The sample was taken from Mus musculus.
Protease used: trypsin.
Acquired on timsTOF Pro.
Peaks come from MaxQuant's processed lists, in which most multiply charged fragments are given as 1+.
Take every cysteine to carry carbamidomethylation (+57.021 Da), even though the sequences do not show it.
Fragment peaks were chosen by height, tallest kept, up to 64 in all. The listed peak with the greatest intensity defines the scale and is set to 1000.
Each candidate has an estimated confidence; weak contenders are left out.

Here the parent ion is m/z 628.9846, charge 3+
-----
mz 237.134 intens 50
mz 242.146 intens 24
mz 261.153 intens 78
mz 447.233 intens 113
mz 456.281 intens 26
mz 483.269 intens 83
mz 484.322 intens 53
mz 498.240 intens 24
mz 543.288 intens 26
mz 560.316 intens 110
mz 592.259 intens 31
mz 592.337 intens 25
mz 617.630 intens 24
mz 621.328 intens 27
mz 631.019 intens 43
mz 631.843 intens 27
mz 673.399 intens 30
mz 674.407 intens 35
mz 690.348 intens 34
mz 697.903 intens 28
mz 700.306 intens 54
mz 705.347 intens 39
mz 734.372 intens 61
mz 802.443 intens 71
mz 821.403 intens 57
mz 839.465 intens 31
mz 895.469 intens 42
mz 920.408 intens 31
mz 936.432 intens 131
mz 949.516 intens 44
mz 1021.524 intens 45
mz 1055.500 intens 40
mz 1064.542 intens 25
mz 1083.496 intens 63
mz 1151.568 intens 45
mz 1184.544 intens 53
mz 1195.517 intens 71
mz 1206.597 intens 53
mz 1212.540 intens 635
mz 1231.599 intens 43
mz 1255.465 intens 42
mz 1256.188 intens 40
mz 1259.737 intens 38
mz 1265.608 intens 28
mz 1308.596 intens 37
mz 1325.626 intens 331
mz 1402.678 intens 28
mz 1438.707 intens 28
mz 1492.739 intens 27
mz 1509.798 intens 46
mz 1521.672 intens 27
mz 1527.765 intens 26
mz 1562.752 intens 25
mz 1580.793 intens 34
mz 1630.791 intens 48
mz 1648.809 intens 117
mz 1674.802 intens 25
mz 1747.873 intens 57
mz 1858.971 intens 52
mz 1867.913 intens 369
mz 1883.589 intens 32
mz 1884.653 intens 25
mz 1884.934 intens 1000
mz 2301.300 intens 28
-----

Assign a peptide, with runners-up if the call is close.
HVVFHNSDFEIIWNK, high, 99%

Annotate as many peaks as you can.
261.153 = y2 | 447.233 = y3 | 560.316 = y4 | 673.399 = y5 | 802.443 = y6 | 949.516 = y7 | 1064.542 = y8 | 1151.568 = y9 | 1265.608 = y10 | 1402.678 = y11 | 1648.809 = y13 | 1747.873 = y14 | 237.134 = b2 | 483.269 = b4 | 734.372 = b6 | 821.403 = b7 | 936.432 = b8 | 1083.496 = b9 | 1212.540 = b10 | 1325.626 = b11 | 1438.707 = b12 | 543.288 = y4-NH3 | 1630.791 = y13-H2O | 1195.517 = b10-NH3 | 1308.596 = b11-NH3 | 1055.500 = a9 | 1184.544 = a10 | 1884.934 = precursor | 498.240 = internal-VFHN

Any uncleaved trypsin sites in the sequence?
No, none.

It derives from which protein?
Nucleolar protein 8 (Nol8, Q3UHX0), residues 282 to 296.

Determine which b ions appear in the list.
b2, b4, b6, b7, b8, b9, b10, b11 and b12.